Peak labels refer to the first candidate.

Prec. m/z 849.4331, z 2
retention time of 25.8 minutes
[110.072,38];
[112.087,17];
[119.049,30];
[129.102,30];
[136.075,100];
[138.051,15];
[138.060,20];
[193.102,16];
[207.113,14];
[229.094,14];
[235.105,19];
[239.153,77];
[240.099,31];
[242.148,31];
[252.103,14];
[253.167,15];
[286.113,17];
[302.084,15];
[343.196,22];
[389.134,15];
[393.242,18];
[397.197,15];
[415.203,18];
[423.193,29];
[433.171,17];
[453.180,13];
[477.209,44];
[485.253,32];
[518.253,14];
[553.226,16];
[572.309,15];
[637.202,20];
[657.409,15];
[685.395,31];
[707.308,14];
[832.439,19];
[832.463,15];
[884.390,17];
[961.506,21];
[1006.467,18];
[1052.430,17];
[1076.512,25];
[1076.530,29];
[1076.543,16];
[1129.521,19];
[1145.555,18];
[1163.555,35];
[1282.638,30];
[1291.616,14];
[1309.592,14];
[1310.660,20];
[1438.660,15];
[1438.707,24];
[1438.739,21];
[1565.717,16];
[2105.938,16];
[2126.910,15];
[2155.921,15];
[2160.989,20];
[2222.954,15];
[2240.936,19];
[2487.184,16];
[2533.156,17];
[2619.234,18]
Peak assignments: b5+ 572.309, b6+ +L 685.395, b7+ +F 832.463, b8+ +E 961.506, b9+ +D 1076.543, b10+ +S 1163.555, b11+ +F 1310.660, b12+ +Q 1438.707, y2-H2O+ 242.148, y4-NH3+ 518.253, b10-H2O+ 1145.555, a11+ 1282.638, immonium R-NH3 112.087
Top candidate: VSRQTLFEDSFQQI [90%]
Mods: none | Formula: C75H116N20O25 | Explained intensity: 20% | Bonds covered: 8 of 13 | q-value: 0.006 | Observed mass: 1696.852 Da | Order not fixed by the main ion series: V1-T5, Q13-I14

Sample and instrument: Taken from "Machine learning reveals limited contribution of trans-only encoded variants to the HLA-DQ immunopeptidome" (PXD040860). The analysed material came from Homo sapiens. Recorded for this sample: run type: fraction series; strain: IHW09061; material: HLA-homozygous B lymphoblastoid cells; medium: RPMI with 15% fetal bovine serum and sodium pyruvate; extract: HLA-DQ-bound peptides (SPVL3 antibody affinity eluate); fraction: RP-HPLC fraction 24. Was there a digestion step? No, the peptides were measured without protease treatment. Mass spectrometer used: TripleTOF 5600.